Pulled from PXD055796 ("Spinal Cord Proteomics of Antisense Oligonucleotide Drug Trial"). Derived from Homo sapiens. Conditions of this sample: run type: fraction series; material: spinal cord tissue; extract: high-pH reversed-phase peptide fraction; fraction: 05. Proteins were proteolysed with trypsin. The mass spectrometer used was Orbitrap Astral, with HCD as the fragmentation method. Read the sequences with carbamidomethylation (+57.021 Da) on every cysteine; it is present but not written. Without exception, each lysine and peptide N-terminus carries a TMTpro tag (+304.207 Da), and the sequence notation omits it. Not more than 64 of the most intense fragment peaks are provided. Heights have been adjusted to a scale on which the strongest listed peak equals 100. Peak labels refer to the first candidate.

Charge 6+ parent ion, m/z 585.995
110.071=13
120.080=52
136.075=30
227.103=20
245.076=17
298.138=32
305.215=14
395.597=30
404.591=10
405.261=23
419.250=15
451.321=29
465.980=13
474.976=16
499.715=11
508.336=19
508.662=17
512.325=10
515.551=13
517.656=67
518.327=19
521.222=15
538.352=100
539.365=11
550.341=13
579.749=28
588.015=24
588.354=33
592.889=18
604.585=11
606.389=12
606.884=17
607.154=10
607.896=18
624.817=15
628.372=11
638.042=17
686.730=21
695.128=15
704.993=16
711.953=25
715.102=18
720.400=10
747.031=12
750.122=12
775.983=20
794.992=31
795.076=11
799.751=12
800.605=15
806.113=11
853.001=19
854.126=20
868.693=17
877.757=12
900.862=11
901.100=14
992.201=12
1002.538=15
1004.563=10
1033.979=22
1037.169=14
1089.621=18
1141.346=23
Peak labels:
y1	451.321
y2	538.352
y5^2+	419.250
b6^2+	606.884
b8^2+	711.953
b8^3+	474.976
b9^2+	775.983
b9^3+	517.656
b11^3+	588.354
internal-PEA	298.138
internal-LDEY	521.222
immonium H	110.071
immonium F	120.080
immonium Y	136.075
intact tag	305.215
Candidates, best first: {"AIKPGHPLQPDFFLDEYPEAVSK": "55%"}
Neutral mass: 3509.926 Da